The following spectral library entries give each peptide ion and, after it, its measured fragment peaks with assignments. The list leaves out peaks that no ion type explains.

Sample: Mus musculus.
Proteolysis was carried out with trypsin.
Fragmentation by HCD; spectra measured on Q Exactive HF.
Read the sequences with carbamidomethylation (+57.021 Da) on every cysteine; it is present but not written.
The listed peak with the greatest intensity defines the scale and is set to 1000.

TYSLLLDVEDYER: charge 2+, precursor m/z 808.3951
136.08 = 495 [imm Y]
158.09 = 45 [y(1)-NH3]
173.13 = 188 [internal-SL-CO]
175.12 = 648 [y(1)]
199.18 = 64 [internal-LL-CO]
201.12 = 268 [internal-SL]
227.17 = 56 [internal-LL]
229.12 = 35 [internal-LD]
237.12 = 1000 [a(2)]
245.08 = 70 [internal-ED]
265.12 = 497 [b(2)]
304.16 = 65 [y(2)]
314.21 = 62 [internal-SLL]
334.14 = 586 [b(3)-H2O]
352.15 = 239 [b(3)]
447.22 = 203 [b(4)-H2O]
465.23 = 59 [b(4)]
467.22 = 288 [y(3)]
582.25 = 163 [y(4)]
711.29 = 144 [y(5)]
810.37 = 420 [y(6)]
925.39 = 597 [y(7)]
1038.47 = 658 [y(8)]
1151.55 = 394 [y(9)]
1264.63 = 78 [y(10)]
1351.66 = 397 [y(11)]
Probability: 99%

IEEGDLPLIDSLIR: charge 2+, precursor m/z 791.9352
175.12 = 130 [y(1)]
183.11 = 69 [internal-SL-H2O]
183.15 = 44 [internal-LP-CO]
199.18 = 25 [internal-LI-CO]
201.12 = 29 [internal-SL]
203.07 = 12 [internal-DS]
211.14 = 46 [internal-LP]
215.14 = 286 [a(2)]
227.17 = 12 [internal-LI]
229.12 = 12 [internal-DL]
241.08 = 67 [internal-EE-H2O]
243.13 = 331 [b(2)]
259.09 = 41 [internal-EE]
284.09 = 88 [internal-EGD-H2O]
286.14 = 33 [internal-GDL]
288.20 = 28 [y(2)]
298.10 = 24 [internal-EEG-H2O]
298.14 = 12 [internal-IDS-H2O]
302.10 = 112 [internal-EGD]
316.11 = 23 [internal-EEG]
316.15 = 13 [internal-IDS]
372.17 = 46 [b(3)]
415.18 = 37 [internal-EGDL]
431.14 = 51 [internal-EEGD]
439.25 = 32 [internal-DLPL]
463.78 = 49 [y(8)^2+]
488.32 = 235 [y(4)]
516.23 = 31 [a(5)]
526.21 = 40 [b(5)-H2O]
544.22 = 101 [b(5)]
603.34 = 128 [y(5)]
716.43 = 100 [y(6)]
829.51 = 66 [y(7)]
926.56 = 1000 [y(8)]
1154.67 = 52 [y(10)]
1211.70 = 163 [y(11)]
1322.74 = 22 [y(12)-H2O]
1340.74 = 204 [y(12)]
1469.78 = 23 [y(13)]
Probability: 99%

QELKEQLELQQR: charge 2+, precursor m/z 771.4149
129.11 = 64 [imm R]
158.09 = 61 [y(1)-NH3]
175.12 = 637 [y(1)]
230.11 = 306 [a(2)]
240.10 = 607 [b(2)-H2O]
241.08 = 151 [b(2)-NH3]
258.11 = 420 [b(2)]
303.18 = 92 [y(2)]
353.18 = 263 [b(3)-H2O]
371.19 = 218 [b(3)]
431.23 = 173 [y(3)]
481.27 = 64 [b(4)-H2O]
544.32 = 454 [y(4)]
586.32 = 208 [y(9)^2+]
611.30 = 173 [b(5)-NH3]
642.87 = 68 [y(10)^2+]
673.36 = 404 [y(5)]
762.41 = 322 [precursor-H2O^2+]
762.91 = 643 [precursor-NH3^2+]
786.44 = 460 [y(6)]
914.50 = 501 [y(7)]
1043.54 = 1000 [y(8)]
1171.64 = 415 [y(9)]
1284.71 = 267 [y(10)]
Probability: 99%

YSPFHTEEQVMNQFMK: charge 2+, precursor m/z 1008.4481
120.08 = 870 [imm F]
129.10 = 910 [y(1)-H2O]
130.09 = 425 [y(1)-NH3]
136.08 = 699 [imm Y]
147.11 = 1000 [y(1)]
200.14 = 236 [internal-QV-CO]
223.11 = 158 [a(2)]
228.13 = 184 [internal-QV]
243.11 = 214 [internal-NQ]
278.15 = 792 [y(2)]
374.15 = 158 [internal-MNQ]
382.18 = 231 [internal-PFH]
425.22 = 588 [y(3)]
536.25 = 116 [y(4)-NH3]
553.28 = 178 [y(4)]
604.29 = 164 [a(5)]
632.28 = 189 [b(5)]
667.32 = 460 [y(5)]
733.32 = 129 [b(6)]
761.34 = 232 [y(12)^2+]
798.36 = 603 [y(6)]
883.41 = 227 [y(14)^2+]
897.42 = 264 [y(7)]
1119.47 = 219 [b(9)]
1154.52 = 178 [y(9)]
1218.55 = 438 [b(10)]
1283.57 = 488 [y(10)]
1384.61 = 744 [y(11)]
1521.67 = 467 [y(12)]
Probability: 99%

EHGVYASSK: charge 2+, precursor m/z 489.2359
129.10 = 1000 [y(1)-H2O]
130.09 = 352 [y(1)-NH3]
136.08 = 326 [imm Y]
147.11 = 447 [y(1)]
216.13 = 149 [y(2)-H2O]
234.14 = 248 [y(2)]
239.11 = 74 [a(2)]
249.10 = 431 [b(2)-H2O]
267.11 = 356 [b(2)]
306.12 = 169 [b(3)-H2O]
320.16 = 52 [internal-GVY]
321.17 = 206 [y(3)]
324.13 = 170 [b(3)]
374.20 = 45 [y(4)-H2O]
392.21 = 74 [y(4)]
405.19 = 154 [b(4)-H2O]
424.72 = 80 [y(8)^2+]
537.27 = 38 [y(5)-H2O]
555.27 = 144 [y(5)]
568.25 = 56 [b(5)-H2O]
711.37 = 338 [y(7)]
Probability: 99%

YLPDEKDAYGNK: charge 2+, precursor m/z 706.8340
129.10 = 455 [y(1)-H2O]
130.09 = 141 [y(1)-NH3]
136.08 = 1000 [imm Y]
147.11 = 321 [y(1)]
249.16 = 650 [a(2)]
261.16 = 32 [y(2)]
277.15 = 65 [b(2)]
318.18 = 85 [y(3)]
342.13 = 103 [internal-PDE]
453.72 = 30 [y(8)-H2O^2+]
462.72 = 25 [y(8)^2+]
463.23 = 27 [y(4)-H2O]
470.22 = 29 [internal-PDEK]
481.24 = 63 [y(4)]
520.24 = 21 [y(9)^2+]
552.28 = 99 [y(5)]
568.76 = 455 [y(10)^2+]
585.25 = 62 [internal-PDEKD]
625.31 = 31 [y(11)^2+]
656.29 = 88 [internal-PDEKDA]
667.30 = 155 [y(6)]
795.40 = 76 [y(7)]
906.42 = 24 [y(8)-H2O]
924.44 = 144 [y(8)]
1022.45 = 21 [y(9)-NH3]
1039.46 = 119 [y(9)]
1118.50 = 29 [y(10)-H2O]
1136.52 = 374 [y(10)]
Probability: 99%